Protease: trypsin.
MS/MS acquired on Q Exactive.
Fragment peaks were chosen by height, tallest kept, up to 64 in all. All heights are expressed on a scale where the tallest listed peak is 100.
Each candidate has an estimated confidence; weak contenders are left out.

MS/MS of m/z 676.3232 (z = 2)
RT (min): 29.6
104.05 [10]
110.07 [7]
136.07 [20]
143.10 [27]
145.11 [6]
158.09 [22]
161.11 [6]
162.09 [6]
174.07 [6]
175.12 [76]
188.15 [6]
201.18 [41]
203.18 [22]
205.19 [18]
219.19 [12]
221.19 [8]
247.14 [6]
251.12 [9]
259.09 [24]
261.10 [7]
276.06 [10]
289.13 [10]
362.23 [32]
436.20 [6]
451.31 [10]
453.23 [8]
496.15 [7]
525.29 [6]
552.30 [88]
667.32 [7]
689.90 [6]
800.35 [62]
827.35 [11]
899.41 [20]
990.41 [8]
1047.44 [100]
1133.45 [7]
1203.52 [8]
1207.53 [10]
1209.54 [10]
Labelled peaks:
y1	175.12
y3	453.23
y4	552.30
y5	667.32
y6	827.35
y7	990.41
b1	362.23
b2	525.29
b4	800.35
b5	899.41
y1-NH3	158.09
y2-NH3	289.13
y3-NH3	436.20
int(VF)	247.14
int(C[Carbamidomethyl]D)	276.06
immonium M	104.05
immonium Y	136.07
Possible sequences:
* [iTRAQ8plex]-GYC[Carbamidomethyl]DVFMR 0.99
PTMs: an iTRAQ 8-plex tag on the N-terminus and carbamidomethylation on C3
Elemental formula: C52[13C]7H90N15[15N]O16S2
Theoretical neutral mass: 1350.6367 Da
Matched intensity: 52%
Bonds covered: 6 of 7
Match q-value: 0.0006
Neutral mass: 1350.632 Da
Residues whose order the peaks leave open: F6-M7